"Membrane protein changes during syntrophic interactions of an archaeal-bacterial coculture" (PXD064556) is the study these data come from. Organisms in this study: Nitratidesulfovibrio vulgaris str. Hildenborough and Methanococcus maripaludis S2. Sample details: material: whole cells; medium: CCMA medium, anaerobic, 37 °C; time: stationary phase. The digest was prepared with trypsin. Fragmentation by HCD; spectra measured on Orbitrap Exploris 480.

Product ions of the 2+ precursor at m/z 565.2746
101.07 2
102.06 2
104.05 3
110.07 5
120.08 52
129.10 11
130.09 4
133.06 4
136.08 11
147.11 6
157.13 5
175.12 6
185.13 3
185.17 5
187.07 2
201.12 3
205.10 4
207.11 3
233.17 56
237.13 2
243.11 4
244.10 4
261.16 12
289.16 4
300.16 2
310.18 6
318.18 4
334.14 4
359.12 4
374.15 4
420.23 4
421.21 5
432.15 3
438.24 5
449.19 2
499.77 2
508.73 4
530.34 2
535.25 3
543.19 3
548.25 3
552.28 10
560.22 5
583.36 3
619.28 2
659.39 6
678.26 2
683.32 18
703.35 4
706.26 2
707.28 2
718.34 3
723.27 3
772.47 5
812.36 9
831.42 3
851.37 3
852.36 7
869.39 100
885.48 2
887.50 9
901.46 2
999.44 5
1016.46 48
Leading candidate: IFGEMNQYK
ID confidence: firm, 99%
Alternatives: none found
Elemental formula: C51H76N12O15S
Calculated mass: 1128.5274 Da
Precursor mass error: +6.4 ppm
Bonds covered: 8 of 8
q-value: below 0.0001
Protein match: Glutamyl-tRNA reductase (hemA, Q72C23)
Protein's organism: Nitratidesulfovibrio vulgaris
Measured neutral mass: 1128.535 Da
Residues whose order the peaks leave open: none
Assignments: y7 at 869.39; a2 at 233.17; imm F at 120.08; y8 at 1016.46; y5 at 683.32; b2 at 261.16; y1-H2O at 129.10; imm Y at 136.08; y4 at 552.28; y6 at 812.36; y7-NH3 at 852.36; y2 at 310.18; y1 at 147.11; y3-NH3 at 421.21; y3 at 438.24; y8-NH3 at 999.44; y8++ at 508.73; internal-FG at 205.10; internal-MNQ at 374.15; b3 at 318.18; internal-NQ at 243.11; y3-H2O at 420.23; y1-NH3 at 130.09; internal-FGE at 334.14; y4-NH3 at 535.25; imm M at 104.05; internal-GEMN at 432.15; y7-H2O at 851.37; imm E at 102.06; imm Q at 101.07
Probable second peptide in the scan: ADLLVEDAER, charge 2, m/z 565.79; its peaks: y1 at 175.12; b2 at 187.07; b3 at 300.16; y5 at 619.28; y6 at 718.34; y7 at 831.42